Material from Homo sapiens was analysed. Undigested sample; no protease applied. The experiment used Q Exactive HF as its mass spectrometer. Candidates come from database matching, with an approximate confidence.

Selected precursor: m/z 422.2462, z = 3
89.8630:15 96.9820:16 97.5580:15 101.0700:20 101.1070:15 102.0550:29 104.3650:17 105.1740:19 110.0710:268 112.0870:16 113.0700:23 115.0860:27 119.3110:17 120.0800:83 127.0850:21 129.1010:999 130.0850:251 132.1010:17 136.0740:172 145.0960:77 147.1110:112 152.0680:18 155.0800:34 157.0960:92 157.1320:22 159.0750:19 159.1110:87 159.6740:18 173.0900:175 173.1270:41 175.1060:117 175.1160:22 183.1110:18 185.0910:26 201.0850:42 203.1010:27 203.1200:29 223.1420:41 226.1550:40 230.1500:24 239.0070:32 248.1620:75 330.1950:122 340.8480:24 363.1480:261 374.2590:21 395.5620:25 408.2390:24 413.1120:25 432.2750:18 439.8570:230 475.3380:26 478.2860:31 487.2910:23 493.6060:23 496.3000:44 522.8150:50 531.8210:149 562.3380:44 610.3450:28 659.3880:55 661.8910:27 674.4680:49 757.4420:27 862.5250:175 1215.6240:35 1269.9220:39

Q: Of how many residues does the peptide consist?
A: Residue count: 12.

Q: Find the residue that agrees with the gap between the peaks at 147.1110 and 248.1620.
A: The gap equals 101.0510 and corresponds to threonine (T), which has a residue mass of 101.0477.

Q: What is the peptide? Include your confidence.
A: TTAEGMAKKVTK (99%)

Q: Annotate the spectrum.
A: imm(K) 101.1070, imm(E) 102.0550, y1-H2O 129.1010, y1-NH3 130.0850, y1 147.1110, a2 175.1060, b2-H2O 185.0910, b2 203.1010, y2-H2O 230.1500, y2 248.1620, y3-NH3 330.1950, y4 475.3380, y9-H2O++ 487.2910, y9++ 496.3000, y10-H2O++ 522.8150, y10++ 531.8210, y6 674.4680, y8 862.5250